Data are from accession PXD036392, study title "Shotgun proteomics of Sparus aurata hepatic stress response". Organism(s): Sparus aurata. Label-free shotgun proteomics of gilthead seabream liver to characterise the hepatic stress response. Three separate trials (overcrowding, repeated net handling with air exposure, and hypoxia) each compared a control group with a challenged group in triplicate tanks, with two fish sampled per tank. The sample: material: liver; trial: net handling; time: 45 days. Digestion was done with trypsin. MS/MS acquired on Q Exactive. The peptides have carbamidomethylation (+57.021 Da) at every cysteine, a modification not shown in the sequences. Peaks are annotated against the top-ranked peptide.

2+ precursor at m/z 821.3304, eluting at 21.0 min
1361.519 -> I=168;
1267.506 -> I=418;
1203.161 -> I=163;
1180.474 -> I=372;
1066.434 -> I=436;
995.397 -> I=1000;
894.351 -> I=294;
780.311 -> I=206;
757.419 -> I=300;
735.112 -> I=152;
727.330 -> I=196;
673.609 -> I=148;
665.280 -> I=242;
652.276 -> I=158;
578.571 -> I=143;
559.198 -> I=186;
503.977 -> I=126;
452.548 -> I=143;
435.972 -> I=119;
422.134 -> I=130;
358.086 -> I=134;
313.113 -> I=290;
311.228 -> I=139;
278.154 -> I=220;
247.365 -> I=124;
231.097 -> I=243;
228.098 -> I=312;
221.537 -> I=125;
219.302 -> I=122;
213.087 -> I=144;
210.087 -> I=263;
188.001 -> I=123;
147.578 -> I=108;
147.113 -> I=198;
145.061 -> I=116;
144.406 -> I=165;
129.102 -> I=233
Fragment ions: 129.102 (y1-H2O); 145.061 (b2); 147.113 (y1); 213.087 (internal TE-H2O); 228.098 (b3-H2O); 231.097 (internal TE); 278.154 (y2); 559.198 (b6-NH3); 665.280 (y5); 780.311 (y6); 894.351 (y7); 995.397 (y8); 1066.434 (y9); 1180.474 (y10); 1267.506 (y11)
Rank 1: GSTESNATNDEEEMK
ID confidence: 99%
PTMs: none
Formula: C62H100N18O32S
Monoisotopic mass: 1640.6472 Da
Intensity explained: 57%
Backbone bonds with an ion: 10 of 14
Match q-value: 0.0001
Protein: calcium/calmodulin-dependent protein kinase (camk2g, A0A671WWU9)
Location: 394-408
Protein's organism: Sparus aurata